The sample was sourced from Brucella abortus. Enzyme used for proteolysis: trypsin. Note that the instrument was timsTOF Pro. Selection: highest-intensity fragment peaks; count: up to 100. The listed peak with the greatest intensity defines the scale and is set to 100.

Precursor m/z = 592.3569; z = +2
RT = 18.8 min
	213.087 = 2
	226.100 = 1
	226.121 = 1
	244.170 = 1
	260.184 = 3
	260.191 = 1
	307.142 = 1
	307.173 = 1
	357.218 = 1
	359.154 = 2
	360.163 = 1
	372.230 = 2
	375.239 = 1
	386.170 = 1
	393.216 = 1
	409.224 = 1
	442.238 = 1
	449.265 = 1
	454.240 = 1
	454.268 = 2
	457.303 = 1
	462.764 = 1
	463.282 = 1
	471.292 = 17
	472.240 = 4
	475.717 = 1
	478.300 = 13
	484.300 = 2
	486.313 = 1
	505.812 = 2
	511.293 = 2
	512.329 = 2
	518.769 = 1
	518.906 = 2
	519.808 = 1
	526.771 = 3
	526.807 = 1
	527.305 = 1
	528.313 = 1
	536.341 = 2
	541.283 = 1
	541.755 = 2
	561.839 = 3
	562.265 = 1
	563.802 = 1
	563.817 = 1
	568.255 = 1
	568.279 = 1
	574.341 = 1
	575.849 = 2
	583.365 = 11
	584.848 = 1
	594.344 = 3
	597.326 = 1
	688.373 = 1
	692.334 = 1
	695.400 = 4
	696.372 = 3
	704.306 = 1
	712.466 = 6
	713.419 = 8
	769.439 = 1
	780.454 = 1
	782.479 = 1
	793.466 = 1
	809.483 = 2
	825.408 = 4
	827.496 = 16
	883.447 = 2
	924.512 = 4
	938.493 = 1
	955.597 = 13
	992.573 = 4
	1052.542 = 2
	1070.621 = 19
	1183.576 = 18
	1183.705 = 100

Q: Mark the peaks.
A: 1183.705 is p, 1070.621 is y9, 471.292 is y4, 827.496 is y7, 478.300 is y8^2+, 955.597 is y8, 713.419 is b6, 712.466 is y6, 924.512 is b8, 695.400 is b6-H2O, 472.240 is b4, 809.483 is y7-H2O, 359.154 is int(DKD), 454.268 is y4-NH3, 527.305 is y9-NH3^2+, 462.764 is b8^2+, 526.807 is y9-H2O^2+, 454.240 is b8-NH3^2+, 357.218 is b3

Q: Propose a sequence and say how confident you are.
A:
- LDKDKLPNLK - 99%
Probable co-eluting peptide: MNIEKYTER, charge 2, m/z 592.29; its peaks: 696.372 is y5, 825.408 is y6, 938.493 is y7, 1052.542 is y8